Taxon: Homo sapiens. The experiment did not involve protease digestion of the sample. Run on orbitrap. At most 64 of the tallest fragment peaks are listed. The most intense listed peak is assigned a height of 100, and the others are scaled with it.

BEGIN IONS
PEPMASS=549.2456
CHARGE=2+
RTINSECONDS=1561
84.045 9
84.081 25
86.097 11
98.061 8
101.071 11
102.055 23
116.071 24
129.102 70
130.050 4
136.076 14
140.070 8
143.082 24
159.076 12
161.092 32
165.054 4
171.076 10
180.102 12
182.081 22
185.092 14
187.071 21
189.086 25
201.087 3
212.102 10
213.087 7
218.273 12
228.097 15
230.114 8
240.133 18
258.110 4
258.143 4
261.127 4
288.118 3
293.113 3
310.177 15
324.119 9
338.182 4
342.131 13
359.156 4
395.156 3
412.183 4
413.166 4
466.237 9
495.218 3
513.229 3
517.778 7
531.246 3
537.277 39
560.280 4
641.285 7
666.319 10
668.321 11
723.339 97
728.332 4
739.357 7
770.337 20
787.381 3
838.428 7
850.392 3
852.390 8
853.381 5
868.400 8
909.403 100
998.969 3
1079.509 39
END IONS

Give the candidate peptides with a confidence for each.
STGEGEAQRY [0.99]

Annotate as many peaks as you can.
- 84.045: Imm-E-H2O
- 101.071: Imm-Q
- 102.055: Imm-E
- 136.076: Imm-Y
- 159.076: int. TG
- 161.092: a2
- 171.076: b2-H2O
- 182.081: y1
- 187.071: int. GE
- 189.086: b2
- 201.087: int. EA
- 228.097: b3-H2O
- 258.110: int. GEA
- 288.118: int. TGE
- 338.182: y2
- 466.237: y3
- 537.277: y4
- 666.319: y5
- 723.339: y6
- 852.390: y7
- 909.403: y8
Likely co-fragmented peptide: QTEATQEKY (2+), giving b2 230.114, y2 310.177, b3 359.156, y5 668.321, y6 739.357, y7 868.400